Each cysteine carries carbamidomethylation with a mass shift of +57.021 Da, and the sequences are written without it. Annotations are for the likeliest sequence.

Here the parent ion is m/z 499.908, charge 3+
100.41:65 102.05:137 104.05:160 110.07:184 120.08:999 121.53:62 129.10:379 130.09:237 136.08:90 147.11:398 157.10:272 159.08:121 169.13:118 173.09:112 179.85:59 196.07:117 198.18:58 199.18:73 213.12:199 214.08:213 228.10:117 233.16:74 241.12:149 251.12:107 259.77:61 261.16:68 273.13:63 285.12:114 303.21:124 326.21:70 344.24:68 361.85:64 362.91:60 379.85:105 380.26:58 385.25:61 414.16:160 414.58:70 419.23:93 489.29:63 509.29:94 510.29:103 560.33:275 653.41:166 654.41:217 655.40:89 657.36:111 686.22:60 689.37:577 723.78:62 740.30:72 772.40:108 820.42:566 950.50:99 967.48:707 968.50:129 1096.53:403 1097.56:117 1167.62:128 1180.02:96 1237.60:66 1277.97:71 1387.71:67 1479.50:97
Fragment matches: 147.11 -> y1+ | 303.21 -> y2+ | 489.29 -> y3+ | 560.33 -> y4+ | 689.37 -> y5+ | 820.42 -> y6+ | 967.48 -> y7+ | 1096.53 -> y8+ | 157.10 -> b2+ | 130.09 -> y1-NH3+ | 129.10 -> a2+ | 159.08 -> internal SA | 102.05 -> imm. E | 104.05 -> imm. M | 120.08 -> imm. F
Potential peptides: {"VGSSAEFMEAWRK": 0.99}
PTMs: none
Backbone bonds with an ion: 9 of 12
Protein match: Calretinin (CALB2, P22676)
Protein's organism: Homo sapiens
Observed mass: 1496.702 Da

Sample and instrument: The sample analysed here came from Homo sapiens. MS/MS fragmentation: HCD.